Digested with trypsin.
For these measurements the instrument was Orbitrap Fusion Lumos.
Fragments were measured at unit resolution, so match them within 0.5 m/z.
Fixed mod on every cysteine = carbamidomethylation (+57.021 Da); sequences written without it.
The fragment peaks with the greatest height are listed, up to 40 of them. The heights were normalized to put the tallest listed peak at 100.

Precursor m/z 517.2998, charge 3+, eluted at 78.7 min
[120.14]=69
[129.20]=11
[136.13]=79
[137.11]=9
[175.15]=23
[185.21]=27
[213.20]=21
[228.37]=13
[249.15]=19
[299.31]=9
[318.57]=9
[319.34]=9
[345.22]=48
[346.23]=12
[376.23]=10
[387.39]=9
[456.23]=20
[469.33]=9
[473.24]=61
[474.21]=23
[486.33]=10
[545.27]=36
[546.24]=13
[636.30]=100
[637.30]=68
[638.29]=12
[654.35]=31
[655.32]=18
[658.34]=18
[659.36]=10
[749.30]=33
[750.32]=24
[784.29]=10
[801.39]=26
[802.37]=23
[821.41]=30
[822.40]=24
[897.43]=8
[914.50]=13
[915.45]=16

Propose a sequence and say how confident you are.
#1 KLNLQGFLYQGLR (confident, 99%)

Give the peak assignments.
120.14  immonium F
136.13  immonium Y
175.15  y1+
299.31  b5++
318.57  y5++ or b6-H2O++
345.22  y3+
456.23  y4-NH3+
469.33  b4+
473.24  y4+
474.21  y4+ isotope
636.30  y5+
654.35  b6+
749.30  y6+
801.39  b7+
914.50  b8+

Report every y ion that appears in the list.
y1, y3, y4, y5 and y6.

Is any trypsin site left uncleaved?
No cut occurred after K1, so the count is 1.